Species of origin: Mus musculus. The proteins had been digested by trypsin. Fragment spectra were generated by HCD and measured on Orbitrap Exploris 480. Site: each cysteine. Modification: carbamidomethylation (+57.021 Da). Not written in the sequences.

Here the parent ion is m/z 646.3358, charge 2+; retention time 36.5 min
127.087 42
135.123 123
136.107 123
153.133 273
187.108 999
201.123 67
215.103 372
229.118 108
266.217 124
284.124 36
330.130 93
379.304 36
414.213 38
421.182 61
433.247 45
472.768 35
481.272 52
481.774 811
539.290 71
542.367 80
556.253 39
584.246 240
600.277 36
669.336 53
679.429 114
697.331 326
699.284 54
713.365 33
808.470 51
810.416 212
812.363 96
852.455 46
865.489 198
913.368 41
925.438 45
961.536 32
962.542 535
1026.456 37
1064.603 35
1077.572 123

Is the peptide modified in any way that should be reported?
Yes, report a heavy SILAC label on K11.

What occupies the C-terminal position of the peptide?
K (lysine).

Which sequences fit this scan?
DVDPGEHYIIK(+6), high, 99%

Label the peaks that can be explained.
153.133 → y1
266.217 → y2
379.304 → y3
542.367 → y4
679.429 → y5
808.470 → y6
865.489 → y7
433.247 → y7^2+
962.542 → y8
481.774 → y8^2+
1077.572 → y9
539.290 → y9^2+
215.103 → b2
330.130 → b3
913.368 → b8
1026.456 → b9
135.123 → y1-18
136.107 → y1-17
472.768 → y8-18^2+
187.108 → a2
284.124 → internal-PGE
414.213 → internal-HYI
421.182 → internal-PGEH
584.246 → internal-PGEHY
697.331 → internal-PGEHYI

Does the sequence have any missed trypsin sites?
The peptide contains none.

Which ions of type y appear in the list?
y1, y2, y3, y4, y5, y6, y7, y8 and y9.